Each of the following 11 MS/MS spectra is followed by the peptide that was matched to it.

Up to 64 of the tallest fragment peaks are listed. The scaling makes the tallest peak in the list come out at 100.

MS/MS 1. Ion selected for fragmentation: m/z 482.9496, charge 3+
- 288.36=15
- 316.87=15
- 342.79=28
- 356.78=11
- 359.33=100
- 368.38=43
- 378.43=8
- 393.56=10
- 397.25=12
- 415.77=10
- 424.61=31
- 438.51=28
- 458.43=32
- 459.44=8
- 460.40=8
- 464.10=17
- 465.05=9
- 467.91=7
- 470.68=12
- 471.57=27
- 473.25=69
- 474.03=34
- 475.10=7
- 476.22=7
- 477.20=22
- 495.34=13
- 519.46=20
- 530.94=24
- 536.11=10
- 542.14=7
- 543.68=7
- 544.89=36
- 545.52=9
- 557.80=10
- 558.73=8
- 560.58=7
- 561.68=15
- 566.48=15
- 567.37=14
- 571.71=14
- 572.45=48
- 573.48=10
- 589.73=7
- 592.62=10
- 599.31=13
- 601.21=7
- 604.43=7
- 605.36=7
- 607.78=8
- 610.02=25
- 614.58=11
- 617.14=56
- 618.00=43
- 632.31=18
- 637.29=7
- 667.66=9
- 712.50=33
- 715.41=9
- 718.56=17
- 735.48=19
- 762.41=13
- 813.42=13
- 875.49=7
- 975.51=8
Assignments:
| m/z | ion |
|---|---|
| 288.36 | y2+ |
| 356.78 | b6++ |
| 359.33 | y3+ |
| 368.38 | y6++ |
| 424.61 | y7++ |
| 438.51 | b7++ |
| 458.43 | y4+ |
| 459.44 | y4+ M+1 |
| 477.20 | p-H2O+++ |
| 495.34 | b8++ |
| 544.89 | b9++ |
| 572.45 | y5+ |
| 573.48 | y5+ M+1 |
| 610.02 | y10++ |
| 667.66 | y11++ |
| 712.50 | b6+ |
| 735.48 | y6+ |
| 875.49 | b7+ |
First choice: LDKELIYNVALR
Confidence: 99%
Molecular formula: C66H111N17O19; Matched intensity: 41%

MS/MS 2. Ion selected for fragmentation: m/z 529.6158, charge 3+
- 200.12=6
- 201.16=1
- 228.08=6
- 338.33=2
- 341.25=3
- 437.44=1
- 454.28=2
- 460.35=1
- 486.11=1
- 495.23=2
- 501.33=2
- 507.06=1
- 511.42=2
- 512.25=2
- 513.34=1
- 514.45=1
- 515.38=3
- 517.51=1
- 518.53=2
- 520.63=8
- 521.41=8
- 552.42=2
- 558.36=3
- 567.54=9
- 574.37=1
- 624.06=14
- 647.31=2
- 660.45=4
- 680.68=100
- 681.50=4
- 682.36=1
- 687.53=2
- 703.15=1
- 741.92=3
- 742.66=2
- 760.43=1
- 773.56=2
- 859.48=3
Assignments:
| m/z | ion |
|---|---|
| 200.12 | a2+ |
| 228.08 | b2+ |
| 341.25 | b3+ |
| 454.28 | b4+ |
| 515.38 | b8++ |
| 558.36 | y5+ |
| 567.54 | y9++ |
| 624.06 | y10++ |
| 680.68 | y11++ |
First choice: NILIYHQFPAENK
Confidence: 90%
Molecular formula: C74H111N19O20; Matched intensity: 69%

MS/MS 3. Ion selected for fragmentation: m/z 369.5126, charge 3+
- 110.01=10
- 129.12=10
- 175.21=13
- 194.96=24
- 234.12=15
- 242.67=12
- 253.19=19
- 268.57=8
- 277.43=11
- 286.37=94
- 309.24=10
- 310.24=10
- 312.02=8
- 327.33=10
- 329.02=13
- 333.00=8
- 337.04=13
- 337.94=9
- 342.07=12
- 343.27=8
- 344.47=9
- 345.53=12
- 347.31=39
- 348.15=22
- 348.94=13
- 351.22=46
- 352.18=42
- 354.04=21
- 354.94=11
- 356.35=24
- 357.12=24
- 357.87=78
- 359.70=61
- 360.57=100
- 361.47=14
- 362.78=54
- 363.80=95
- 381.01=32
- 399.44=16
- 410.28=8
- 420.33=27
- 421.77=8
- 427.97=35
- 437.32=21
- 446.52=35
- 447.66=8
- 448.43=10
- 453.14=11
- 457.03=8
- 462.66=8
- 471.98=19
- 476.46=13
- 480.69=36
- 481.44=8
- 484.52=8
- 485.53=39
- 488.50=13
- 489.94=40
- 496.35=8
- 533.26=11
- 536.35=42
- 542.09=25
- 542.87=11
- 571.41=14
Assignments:
| m/z | ion |
|---|---|
| 234.12 | y2+ |
| 253.19 | b2+ |
| 286.37 | y5++ |
| 310.24 | b3+ |
| 312.02 | b6++ |
| 347.31 | y3+ |
| 363.80 | p-H2O+++ |
| 381.01 | b7++ |
| 399.44 | y7++ |
| 427.97 | y8++ |
| 437.32 | b8++ |
| 480.69 | b9++ |
| 484.52 | y4+ |
| 485.53 | y9++ |
| 536.35 | b5+ |
| 571.41 | y5+ |
First choice: HDGPESHLSK
Confidence: 99%
Molecular formula: C46H71N15O17; Matched intensity: 35%

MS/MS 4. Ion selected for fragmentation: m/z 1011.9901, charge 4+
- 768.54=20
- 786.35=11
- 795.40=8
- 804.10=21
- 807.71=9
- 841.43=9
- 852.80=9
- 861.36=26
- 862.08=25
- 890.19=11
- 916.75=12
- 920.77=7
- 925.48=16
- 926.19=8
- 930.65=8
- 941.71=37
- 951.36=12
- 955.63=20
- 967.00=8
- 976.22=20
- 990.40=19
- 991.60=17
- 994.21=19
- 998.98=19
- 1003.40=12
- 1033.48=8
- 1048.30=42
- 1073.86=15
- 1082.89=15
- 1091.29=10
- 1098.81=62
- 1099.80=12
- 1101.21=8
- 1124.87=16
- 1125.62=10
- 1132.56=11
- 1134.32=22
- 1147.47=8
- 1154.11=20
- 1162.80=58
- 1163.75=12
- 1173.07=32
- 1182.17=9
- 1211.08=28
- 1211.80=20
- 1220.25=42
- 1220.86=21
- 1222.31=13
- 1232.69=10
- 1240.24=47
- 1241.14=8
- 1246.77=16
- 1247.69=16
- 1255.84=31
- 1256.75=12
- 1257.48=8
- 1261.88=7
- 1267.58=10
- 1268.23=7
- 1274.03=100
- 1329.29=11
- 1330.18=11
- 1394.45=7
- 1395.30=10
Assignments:
| m/z | ion |
|---|---|
| 768.54 | b14++ |
| 804.10 | b15++ |
| 861.36 | b16++ |
| 925.48 | b18++ |
| 941.71 | y17++ |
| 967.00 | b19-H2O++ |
| 976.22 | b19++ |
| 1048.30 | y19++ or y9+ |
| 1098.81 | y20++ |
| 1134.32 | y21++ |
| 1162.80 | y22++ |
| 1220.25 | y23++ |
| 1232.69 | y11+ |
| 1255.84 | y24++ |
| 1257.48 | b12+ |
| 1268.23 | y36+++ |
| 1329.29 | y25++ |
First choice: QDNQAGKDTGIEMFADGATNVVTTNAYLANVAYKPNDK
Confidence: 90%
Molecular formula: C173H270N48O62S; Matched intensity: 37%

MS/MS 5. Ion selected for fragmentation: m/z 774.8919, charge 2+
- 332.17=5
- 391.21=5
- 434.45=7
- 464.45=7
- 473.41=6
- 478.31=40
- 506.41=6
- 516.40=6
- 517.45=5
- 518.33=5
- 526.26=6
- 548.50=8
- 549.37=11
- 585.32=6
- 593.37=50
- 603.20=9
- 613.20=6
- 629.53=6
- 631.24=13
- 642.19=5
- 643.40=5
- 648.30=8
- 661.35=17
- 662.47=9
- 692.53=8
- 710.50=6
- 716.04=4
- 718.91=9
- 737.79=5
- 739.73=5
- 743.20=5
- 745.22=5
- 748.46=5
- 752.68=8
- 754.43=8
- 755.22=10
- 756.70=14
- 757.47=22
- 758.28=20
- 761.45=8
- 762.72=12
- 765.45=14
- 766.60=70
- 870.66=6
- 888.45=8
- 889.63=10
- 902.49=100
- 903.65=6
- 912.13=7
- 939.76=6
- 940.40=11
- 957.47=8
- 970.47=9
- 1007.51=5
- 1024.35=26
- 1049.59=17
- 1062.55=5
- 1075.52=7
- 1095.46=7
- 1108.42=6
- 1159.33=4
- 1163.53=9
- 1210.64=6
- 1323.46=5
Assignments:
| m/z | ion |
|---|---|
| 434.45 | y4+ |
| 548.50 | y5+ |
| 661.35 | y6+ or b6+ |
| 757.47 | y7-NH3+ or b7-H2O+ |
| 888.45 | y8+ or b8+ |
| 957.47 | y9-H2O+ |
| 1062.55 | y10+ |
First choice: LDEESSNILNSISK
Confidence: 90%
Molecular formula: C64H109N17O27; Matched intensity: 10%

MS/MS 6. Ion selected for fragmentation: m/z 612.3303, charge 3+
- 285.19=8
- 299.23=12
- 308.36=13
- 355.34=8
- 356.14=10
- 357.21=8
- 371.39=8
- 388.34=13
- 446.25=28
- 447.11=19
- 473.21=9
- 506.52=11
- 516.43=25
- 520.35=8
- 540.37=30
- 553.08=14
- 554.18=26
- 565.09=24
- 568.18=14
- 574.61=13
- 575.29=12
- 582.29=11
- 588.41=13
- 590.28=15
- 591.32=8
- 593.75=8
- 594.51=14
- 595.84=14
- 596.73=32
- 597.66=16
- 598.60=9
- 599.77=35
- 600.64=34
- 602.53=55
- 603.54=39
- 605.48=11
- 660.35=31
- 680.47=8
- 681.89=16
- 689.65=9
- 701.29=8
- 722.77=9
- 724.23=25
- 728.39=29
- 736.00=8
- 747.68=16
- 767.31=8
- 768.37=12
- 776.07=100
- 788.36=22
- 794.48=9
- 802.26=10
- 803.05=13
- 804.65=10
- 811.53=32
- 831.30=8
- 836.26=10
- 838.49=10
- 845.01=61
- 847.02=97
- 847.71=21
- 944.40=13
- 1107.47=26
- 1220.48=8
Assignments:
| m/z | ion |
|---|---|
| 285.19 | b4+ |
| 308.36 | y5++ |
| 371.39 | y3-NH3+ |
| 388.34 | y3+ |
| 446.25 | y7++ |
| 473.21 | b6+ |
| 516.43 | y4+ |
| 554.18 | b11++ |
| 565.09 | y15+++ |
| 568.18 | y9++ |
| 660.35 | b13++ |
| 681.89 | y11++ |
| 701.29 | b8+ |
| 724.23 | b14++ |
| 728.39 | y6+ |
| 747.68 | y12++ |
| 776.07 | y13++ |
| 788.36 | b15++ |
| 811.53 | y14++ |
| 845.01 | b16++ |
| 847.02 | y15++ |
| 944.40 | b10+ |
| 1107.47 | b11+ |
| 1220.48 | b12+ |
First choice: AAAAGMDIKDYIVQQLK
Confidence: 99%
Molecular formula: C81H135N21O25S; Matched intensity: 52%

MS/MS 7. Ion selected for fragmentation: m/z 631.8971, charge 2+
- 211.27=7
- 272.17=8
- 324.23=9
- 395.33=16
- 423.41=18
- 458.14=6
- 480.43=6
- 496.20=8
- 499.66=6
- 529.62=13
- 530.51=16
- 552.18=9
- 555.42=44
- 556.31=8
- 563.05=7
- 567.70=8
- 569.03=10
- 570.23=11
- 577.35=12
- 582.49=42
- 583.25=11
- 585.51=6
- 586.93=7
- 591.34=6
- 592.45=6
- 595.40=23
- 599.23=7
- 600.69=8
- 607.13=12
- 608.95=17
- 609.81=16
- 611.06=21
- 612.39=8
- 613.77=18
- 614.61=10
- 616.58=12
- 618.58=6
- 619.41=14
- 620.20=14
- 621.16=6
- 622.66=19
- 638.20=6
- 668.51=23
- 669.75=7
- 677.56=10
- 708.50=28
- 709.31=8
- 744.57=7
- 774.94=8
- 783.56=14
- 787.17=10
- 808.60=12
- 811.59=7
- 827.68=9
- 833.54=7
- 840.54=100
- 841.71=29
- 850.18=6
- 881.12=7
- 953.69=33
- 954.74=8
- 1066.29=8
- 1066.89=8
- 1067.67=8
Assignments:
| m/z | ion |
|---|---|
| 395.33 | a4+ |
| 423.41 | b4+ |
| 480.43 | b5+ |
| 555.42 | y5+ |
| 556.31 | y5+ M+1 |
| 577.35 | b6-H2O+ |
| 582.49 | y11++ |
| 595.40 | b6+ |
| 668.51 | y6+ |
| 708.50 | b7+ |
| 709.31 | b7+ M+1 |
| 783.56 | y7+ |
| 840.54 | y8+ |
| 841.71 | y8+ M+1 |
| 953.69 | y9+ |
| 954.74 | y9+ M+1 |
First choice: VPLLGDIPILGR
Confidence: 99%
Molecular formula: C59H103N15O15; Matched intensity: 47%

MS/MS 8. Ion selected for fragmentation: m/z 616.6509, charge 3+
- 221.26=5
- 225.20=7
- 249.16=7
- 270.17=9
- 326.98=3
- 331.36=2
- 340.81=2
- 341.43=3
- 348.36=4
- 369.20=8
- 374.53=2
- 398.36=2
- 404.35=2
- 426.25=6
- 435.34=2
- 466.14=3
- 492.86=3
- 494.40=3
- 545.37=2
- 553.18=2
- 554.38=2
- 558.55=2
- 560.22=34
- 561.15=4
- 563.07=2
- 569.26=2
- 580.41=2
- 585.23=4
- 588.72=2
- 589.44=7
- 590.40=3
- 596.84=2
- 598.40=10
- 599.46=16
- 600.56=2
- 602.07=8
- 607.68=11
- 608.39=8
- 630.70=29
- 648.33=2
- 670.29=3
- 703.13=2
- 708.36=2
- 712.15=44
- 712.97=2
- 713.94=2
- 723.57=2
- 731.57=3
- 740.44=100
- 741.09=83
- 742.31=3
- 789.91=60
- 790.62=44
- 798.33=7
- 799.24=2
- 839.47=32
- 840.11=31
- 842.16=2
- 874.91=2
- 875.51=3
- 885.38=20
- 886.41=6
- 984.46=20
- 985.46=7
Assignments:
| m/z | ion |
|---|---|
| 270.17 | b3+ |
| 369.20 | b4+ |
| 426.25 | b5+ |
| 494.40 | y9++ |
| 560.22 | y16+++ |
| 589.44 | b6+ |
| 590.40 | b6+ M+1 |
| 630.70 | y12++ |
| 712.15 | y13++ |
| 740.44 | y14++ |
| 789.91 | y15++ |
| 839.47 | y16++ |
| 874.91 | y17++ |
First choice: VAVVGYGSQGYAHANNLK
Confidence: 99%
Molecular formula: C82H126N24O25; Matched intensity: 47%

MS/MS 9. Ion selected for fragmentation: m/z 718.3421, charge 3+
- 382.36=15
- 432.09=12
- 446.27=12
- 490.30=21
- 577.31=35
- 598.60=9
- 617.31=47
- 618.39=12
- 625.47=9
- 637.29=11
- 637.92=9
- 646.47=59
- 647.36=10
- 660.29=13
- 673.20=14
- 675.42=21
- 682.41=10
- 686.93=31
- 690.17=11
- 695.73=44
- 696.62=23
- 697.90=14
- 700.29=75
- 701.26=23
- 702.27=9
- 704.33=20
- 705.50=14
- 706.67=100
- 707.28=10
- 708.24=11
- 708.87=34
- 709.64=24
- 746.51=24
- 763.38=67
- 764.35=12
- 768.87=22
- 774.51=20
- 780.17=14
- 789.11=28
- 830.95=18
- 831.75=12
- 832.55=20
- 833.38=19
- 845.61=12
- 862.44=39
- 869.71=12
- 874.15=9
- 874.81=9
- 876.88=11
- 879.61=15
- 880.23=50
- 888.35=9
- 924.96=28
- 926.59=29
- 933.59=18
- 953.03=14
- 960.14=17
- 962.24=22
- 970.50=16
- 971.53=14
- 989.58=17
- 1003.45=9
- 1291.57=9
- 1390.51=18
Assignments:
| m/z | ion |
|---|---|
| 382.36 | y6++ |
| 490.30 | y4+ |
| 577.31 | y5+ |
| 617.31 | b5+ |
| 618.39 | b5+ M+1 |
| 646.47 | b12++ |
| 686.93 | b13-H2O++ |
| 695.73 | b13++ |
| 704.33 | b6+ |
| 763.38 | y6+ |
| 764.35 | y6+ M+1 |
| 768.87 | y14++ |
| 789.11 | b14++ |
| 832.55 | b15++ |
| 862.44 | y7+ |
| 933.59 | y17++ |
| 1291.57 | b12+ |
First choice: TWTDISTTGTNIVWSNDNK
Confidence: 90%
Molecular formula: C93H141N25O34; Matched intensity: 36%

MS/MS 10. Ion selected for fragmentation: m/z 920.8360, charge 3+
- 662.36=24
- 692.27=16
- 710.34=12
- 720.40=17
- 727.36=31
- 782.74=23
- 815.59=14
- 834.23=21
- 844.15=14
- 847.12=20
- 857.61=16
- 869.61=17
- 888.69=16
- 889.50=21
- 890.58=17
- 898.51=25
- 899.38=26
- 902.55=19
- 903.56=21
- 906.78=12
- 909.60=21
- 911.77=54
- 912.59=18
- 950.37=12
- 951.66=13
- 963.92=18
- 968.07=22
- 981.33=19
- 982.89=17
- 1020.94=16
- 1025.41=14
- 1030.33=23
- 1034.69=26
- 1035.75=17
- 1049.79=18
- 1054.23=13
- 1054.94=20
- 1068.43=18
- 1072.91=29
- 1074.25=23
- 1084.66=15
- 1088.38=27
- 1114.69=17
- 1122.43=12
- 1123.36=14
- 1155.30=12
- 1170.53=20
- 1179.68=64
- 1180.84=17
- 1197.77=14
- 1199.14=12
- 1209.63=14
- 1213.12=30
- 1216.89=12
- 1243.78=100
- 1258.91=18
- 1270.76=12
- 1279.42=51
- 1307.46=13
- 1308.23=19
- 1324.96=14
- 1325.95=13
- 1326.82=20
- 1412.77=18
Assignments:
| m/z | ion |
|---|---|
| 720.40 | y7+ |
| 782.74 | b14++ |
| 847.12 | b15++ |
| 981.33 | y9+ |
| 1025.41 | b9+ |
| 1049.79 | b19++ |
| 1068.43 | y10+ |
| 1123.36 | b20++ |
| 1179.68 | b21++ |
| 1197.77 | y11+ |
| 1209.63 | b11+ |
| 1243.78 | b22++ |
| 1279.42 | b23++ |
First choice: ESILKEPDLLAIQIESFNGFIQAGK
Confidence: 99%
Molecular formula: C126H202N30O39; Matched intensity: 29%

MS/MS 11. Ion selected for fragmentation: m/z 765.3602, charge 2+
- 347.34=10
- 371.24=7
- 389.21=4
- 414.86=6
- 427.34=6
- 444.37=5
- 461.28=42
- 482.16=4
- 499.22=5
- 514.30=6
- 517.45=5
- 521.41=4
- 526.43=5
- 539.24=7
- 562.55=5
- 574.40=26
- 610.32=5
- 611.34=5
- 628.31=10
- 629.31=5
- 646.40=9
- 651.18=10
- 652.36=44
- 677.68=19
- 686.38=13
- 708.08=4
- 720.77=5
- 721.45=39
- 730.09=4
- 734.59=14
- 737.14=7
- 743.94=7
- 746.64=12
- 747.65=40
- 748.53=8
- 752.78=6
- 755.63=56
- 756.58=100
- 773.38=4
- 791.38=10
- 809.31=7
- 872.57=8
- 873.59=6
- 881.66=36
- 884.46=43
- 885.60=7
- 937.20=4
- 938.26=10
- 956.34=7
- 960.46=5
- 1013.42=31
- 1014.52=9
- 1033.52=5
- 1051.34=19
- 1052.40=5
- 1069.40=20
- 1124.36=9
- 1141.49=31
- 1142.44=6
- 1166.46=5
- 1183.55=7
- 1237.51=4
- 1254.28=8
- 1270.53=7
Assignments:
| m/z | ion |
|---|---|
| 347.34 | y3+ |
| 371.24 | b4-H2O+ |
| 389.21 | b4+ |
| 444.37 | y4-NH3+ |
| 461.28 | y4+ |
| 499.22 | b5-H2O+ |
| 517.45 | b5+ |
| 574.40 | y5+ |
| 628.31 | b6-H2O+ |
| 646.40 | b6+ |
| 686.38 | y11++ |
| 721.45 | y6+ |
| 756.58 | p-H2O++ |
| 791.38 | b7-H2O+ |
| 809.31 | b7+ |
| 884.46 | y7+ |
| 885.60 | y7+ M+1 |
| 938.26 | b8-H2O+ |
| 956.34 | b8+ |
| 1013.42 | y8+ |
| 1014.52 | y8+ M+1 |
| 1051.34 | b9-H2O+ |
| 1069.40 | b9+ |
| 1141.49 | y9+ |
| 1142.44 | y9+ M+1 |
| 1166.46 | b10-NH3+ |
| 1183.55 | b10+ |
| 1237.51 | b11-NH3+ |
| 1270.53 | y10+ |
First choice: TGTEQEYFINAEK
Confidence: 99%
Molecular formula: C67H100N16O25; Matched intensity: 56%

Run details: Species listed for the study: Bathymodiolus thermophilus and Bathymodiolus azoricus. Cleaved with trypsin. Expect fragment mass errors of up to 0.5 m/z.